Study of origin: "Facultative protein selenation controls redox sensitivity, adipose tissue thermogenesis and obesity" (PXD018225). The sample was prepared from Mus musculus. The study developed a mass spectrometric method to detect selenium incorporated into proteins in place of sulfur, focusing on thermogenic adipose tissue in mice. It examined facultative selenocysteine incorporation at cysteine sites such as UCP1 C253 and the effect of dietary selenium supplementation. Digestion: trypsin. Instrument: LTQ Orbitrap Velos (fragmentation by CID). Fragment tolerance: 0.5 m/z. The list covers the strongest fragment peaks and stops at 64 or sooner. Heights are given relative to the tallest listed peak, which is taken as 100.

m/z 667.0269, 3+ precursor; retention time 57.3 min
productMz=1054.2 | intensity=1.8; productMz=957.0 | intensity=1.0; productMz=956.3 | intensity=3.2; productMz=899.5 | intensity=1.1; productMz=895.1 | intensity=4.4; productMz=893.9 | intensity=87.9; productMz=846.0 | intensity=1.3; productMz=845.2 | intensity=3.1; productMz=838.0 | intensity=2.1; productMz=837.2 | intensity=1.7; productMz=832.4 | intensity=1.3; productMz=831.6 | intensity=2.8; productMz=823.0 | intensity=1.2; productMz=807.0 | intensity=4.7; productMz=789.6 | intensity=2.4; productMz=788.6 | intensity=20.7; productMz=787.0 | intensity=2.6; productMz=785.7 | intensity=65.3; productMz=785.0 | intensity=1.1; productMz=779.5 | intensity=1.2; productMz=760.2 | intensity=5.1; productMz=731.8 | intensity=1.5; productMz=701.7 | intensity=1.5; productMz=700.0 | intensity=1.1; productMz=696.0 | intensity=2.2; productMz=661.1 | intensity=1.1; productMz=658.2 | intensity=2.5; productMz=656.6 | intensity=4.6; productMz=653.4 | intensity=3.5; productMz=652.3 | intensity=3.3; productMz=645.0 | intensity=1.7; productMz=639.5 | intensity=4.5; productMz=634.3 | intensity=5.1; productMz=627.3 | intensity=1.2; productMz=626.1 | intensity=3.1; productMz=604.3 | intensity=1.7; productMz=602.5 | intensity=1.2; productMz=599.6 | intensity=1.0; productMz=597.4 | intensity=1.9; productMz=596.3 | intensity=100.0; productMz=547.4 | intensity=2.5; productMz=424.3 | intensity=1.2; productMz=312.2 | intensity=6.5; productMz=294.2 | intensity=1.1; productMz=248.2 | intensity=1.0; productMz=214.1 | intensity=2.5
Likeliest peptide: VNPLGGAIALGHPLGC[Nethylmaleimide]TGAR
Certainty: confident, 99%
Alternatives: none close
Modifications: N-ethylmaleimide on C16; Elemental formula: C87H143N27O25S; Intensity explained: 63%; Observed mass: 1998.059 Da
Fragment annotation: b2 = 214.1, y10^2 = 547.4, y18^3 = 596.3, y19^3 = 634.3, y12^2 = 639.5, y13^2 = 696.0, y15^2 = 760.2, y16^2 = 788.6, y17^2 = 845.2, y18^2 = 893.9